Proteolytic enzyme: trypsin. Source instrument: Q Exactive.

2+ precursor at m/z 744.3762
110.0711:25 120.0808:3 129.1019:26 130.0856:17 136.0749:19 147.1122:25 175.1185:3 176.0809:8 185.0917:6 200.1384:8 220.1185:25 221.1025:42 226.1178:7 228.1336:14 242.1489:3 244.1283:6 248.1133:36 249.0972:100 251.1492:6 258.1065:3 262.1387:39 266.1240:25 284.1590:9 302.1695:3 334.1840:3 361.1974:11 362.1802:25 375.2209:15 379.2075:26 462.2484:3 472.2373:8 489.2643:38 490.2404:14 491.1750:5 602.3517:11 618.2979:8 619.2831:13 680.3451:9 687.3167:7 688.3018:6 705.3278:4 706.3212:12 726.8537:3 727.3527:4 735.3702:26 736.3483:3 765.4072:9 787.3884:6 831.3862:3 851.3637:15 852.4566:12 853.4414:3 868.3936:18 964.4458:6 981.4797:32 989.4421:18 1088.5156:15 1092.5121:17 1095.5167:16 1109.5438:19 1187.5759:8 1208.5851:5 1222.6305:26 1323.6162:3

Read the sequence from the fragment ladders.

With a charge of 2+, the precursor at m/z 744.3762 amounts to 1486.738 Da as a neutral molecule.

y ions in order from the C-terminus, measured from water plus a proton (19.018):
y1 147.1122: +128.0944 = K
y2 262.1387: +115.0265 = D
y3 375.2209: +113.0822 = L/I
y4 489.2643: +114.0434 = N
y5 602.3517: +113.0874 = L/I
y6 765.4072: +163.0555 = Y
y8 981.4797: +216.0725 = a gap, perhaps D + T, or E + S
y9 1109.5438: +128.0641 = Q
y10 1222.6305: +113.0867 = L/I
Final y -> MH+: 265.11 = a gap, perhaps H + Q

b ladder, read from the N-terminal end, beginning with a proton (1.007):
b2 266.1240: +265.1167 = a gap, perhaps H + Q
b3 379.2075: +113.0835 = L/I

So far the sequence reads [265.1167]LQ[216.0725]YLNLDK, with masses in place of the unread parts. I and L are not distinguished.

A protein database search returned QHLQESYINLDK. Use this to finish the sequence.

265.1167 Da is QH, whose residues add up to 265.117.
216.0725 Da is ES, whose residues add up to 216.075.
Peptide mass: 1486.742 Da (calculated).

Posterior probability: 99%
Peak annotations: immonium H at 110.0711; y(1)-H2O at 129.1019; y(1)-NH3 at 130.0856; immonium Y at 136.0749; y(1) at 147.1122; internal-IN-CO at 200.1384; internal-IN at 228.1336; internal-LQ at 242.1489; y(2)-H2O at 244.1283; b(2)-H2O at 248.1133; b(2)-NH3 at 249.0972; internal-HL at 251.1492; internal-QE at 258.1065; y(2) at 262.1387; b(2) at 266.1240; b(3)-H2O at 361.1974; y(3) at 375.2209; b(3) at 379.2075; y(4)-NH3 at 472.2373; y(4) at 489.2643; b(4)-NH3 at 490.2404; y(5) at 602.3517; b(5)-H2O at 618.2979; b(5)-NH3 at 619.2831; y(11)++ at 680.3451; b(6)-H2O at 705.3278; b(6)-NH3 at 706.3212; precursor-H2O++ at 735.3702; y(6) at 765.4072; b(7)-H2O at 868.3936; y(8)-NH3 at 964.4458; y(8) at 981.4797; y(9)-NH3 at 1092.5121; b(9)-H2O at 1095.5167; y(9) at 1109.5438; b(10)-H2O at 1208.5851; y(10) at 1222.6305; b(11)-H2O at 1323.6162